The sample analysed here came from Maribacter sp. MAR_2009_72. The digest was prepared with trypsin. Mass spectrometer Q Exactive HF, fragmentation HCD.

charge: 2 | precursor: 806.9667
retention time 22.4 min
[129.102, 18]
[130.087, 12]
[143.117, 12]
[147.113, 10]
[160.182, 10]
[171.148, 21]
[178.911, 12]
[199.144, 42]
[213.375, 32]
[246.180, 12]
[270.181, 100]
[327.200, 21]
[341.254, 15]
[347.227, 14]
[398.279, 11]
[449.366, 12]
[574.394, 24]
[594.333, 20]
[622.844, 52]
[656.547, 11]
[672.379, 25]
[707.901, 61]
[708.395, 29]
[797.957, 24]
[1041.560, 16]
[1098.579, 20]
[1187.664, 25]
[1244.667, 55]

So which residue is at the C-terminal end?
The residue is lysine (K).

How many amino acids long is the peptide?
The peptide is 16 residues long.

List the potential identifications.
* VVAVGPGTKDDKVTVK, firm

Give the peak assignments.
y1+ at 147.113 | y2+ at 246.180 | y3+ at 347.227 | y5+ at 574.394 | y11+ at 1187.664 | y11++ at 594.333 | y12+ at 1244.667 | y12++ at 622.844 | y13++ at 672.379 | y14++ at 707.901 | b2+ at 199.144 | b3+ at 270.181 | y1-H2O+ at 129.102 | y1-NH3+ at 130.087 | a2+ at 171.148 | p-H2O++ at 797.957 | int. VAVG at 327.200